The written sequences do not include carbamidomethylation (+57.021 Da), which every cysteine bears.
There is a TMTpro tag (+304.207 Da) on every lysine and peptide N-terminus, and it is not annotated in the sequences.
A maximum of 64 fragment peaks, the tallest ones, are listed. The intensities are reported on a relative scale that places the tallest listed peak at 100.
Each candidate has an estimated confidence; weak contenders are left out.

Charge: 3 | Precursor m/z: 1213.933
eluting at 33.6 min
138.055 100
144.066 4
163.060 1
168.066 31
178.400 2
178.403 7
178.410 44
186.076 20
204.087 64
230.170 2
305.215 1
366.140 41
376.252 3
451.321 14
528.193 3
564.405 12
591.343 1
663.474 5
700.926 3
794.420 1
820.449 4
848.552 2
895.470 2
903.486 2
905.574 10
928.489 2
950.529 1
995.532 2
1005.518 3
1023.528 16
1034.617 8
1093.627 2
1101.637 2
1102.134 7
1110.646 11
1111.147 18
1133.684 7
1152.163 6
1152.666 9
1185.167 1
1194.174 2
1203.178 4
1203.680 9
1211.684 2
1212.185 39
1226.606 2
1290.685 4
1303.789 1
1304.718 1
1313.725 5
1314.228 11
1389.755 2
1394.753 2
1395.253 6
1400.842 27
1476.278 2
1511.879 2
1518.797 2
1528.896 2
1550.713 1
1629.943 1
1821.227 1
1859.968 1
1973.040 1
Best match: AN[+1419.5022]TTQPGIVEGGQVLK (0.90)
Formula: C139[13C]14H257N25[15N]4O70; Monoisotopic mass: 3638.7793 Da; Intensity explained: 76%; Bonds covered: 12 of 15; Source protein: Integrin alpha-V (ITGAV, P06756); Protein's organism: Homo sapiens; Stretches of unproven order: N2-T3, G7-I8, G12-Q13
Peak annotations:
138.055 ox HexNAc fragment
144.066 ox HexNAc fragment
168.066 ox HexNAc-2H2O
186.076 ox HexNAc-H2O
204.087 ox HexNAc
305.215 intact tag
366.140 ox HexHexNAc
376.252 b1
451.321 y1
528.193 ox Hex2HexNAc
564.405 y2
591.343 b3
663.474 y3
700.926 y11 2+
820.449 b5
848.552 y5
905.574 y6
1034.617 y7
1110.646 Y0 2+
1111.147 Y0 2+ 13C
1133.684 y8
1212.185 Y1 2+
1303.789 y10
1313.725 Y2 2+
1314.228 Y2 2+ 13C
1394.753 Y3 2+
1395.253 Y3 2+ 13C
1400.842 y11
1511.879 y12-NH3
1528.896 y12
1629.943 y13

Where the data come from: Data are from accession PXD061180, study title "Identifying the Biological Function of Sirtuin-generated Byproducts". Sample species: Homo sapiens. Digestion enzyme: trypsin. Acquisition details: instrument Orbitrap Fusion Lumos, fragmentation HCD.